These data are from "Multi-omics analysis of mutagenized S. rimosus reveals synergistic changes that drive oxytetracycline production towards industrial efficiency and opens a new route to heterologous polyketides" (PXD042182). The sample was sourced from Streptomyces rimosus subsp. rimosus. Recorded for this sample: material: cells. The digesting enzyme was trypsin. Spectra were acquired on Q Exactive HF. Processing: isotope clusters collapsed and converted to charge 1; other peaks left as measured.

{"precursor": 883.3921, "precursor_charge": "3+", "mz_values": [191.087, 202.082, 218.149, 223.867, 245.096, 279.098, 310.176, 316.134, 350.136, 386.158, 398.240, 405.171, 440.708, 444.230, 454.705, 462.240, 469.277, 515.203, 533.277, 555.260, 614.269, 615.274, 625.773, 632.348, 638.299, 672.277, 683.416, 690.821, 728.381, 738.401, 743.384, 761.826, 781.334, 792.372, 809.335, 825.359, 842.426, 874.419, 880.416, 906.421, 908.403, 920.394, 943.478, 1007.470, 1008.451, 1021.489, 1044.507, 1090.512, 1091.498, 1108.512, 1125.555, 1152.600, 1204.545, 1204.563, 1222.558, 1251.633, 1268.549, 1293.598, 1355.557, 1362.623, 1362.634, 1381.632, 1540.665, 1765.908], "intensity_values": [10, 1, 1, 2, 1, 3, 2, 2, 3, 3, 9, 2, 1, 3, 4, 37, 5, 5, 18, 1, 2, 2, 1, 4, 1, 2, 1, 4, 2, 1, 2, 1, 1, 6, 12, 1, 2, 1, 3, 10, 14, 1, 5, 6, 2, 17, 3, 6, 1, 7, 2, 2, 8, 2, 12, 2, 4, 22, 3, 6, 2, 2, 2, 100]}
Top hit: YDAANHHVISNASC(cam)TTNC(cam)VAPM(ox)AK [0.99]
Mods: carbamidomethylation on C14, carbamidomethylation on C18 and oxidation on M22
Elemental formula: C108H170N34O38S3
Calculated mass: 2647.1577 Da
Error: -1.2 ppm
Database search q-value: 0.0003
Source protein: Glyceraldehyde-3-phosphate dehydrogenase 2 (gap2, A0ABY3Z951)
Observed mass: 2647.154 Da
Residues the ladder does not order: Y1-D2, A4-H6, P21-M22, A23-K24
Peaks accounted for: y2 +AK = 218.149; y4 +PM(ox) = 462.240; y5 +A = 533.277; y6 +V = 632.348; y7 +C(cam) = 792.372; y8 +N = 906.421; y9 +T = 1007.470; y11 +C(cam)T = 1268.549; b2 +YD = 279.098; b3 +A = 350.136; b6 +ANH = 672.277; b7 +H = 809.335; b7²⁺ = 405.171; b8 +V = 908.403; b8²⁺ = 454.705; b9 +I = 1021.489; b10 +S = 1108.512; b11 +N = 1222.558; b12 +A = 1293.598; b13²⁺ +S = 690.821; b14 +C(cam) = 1540.665; y4-CH4SO = 398.240; y4-H2O = 444.230; y5-CH4SO = 469.277; y7-CH4SO = 728.381; y8-CH4SO = 842.426; y11-H2O²⁺ = 625.773; b10-H2O = 1090.512; b10-NH3 = 1091.498; b11-H2O = 1204.545; b12-H2O²⁺ = 638.299; b13-H2O = 1362.623; b14-H2O²⁺ = 761.826; b17-NH3²⁺ = 920.394; int. SN = 202.082; int. PM(ox) = 245.096; int. APM(ox) = 316.134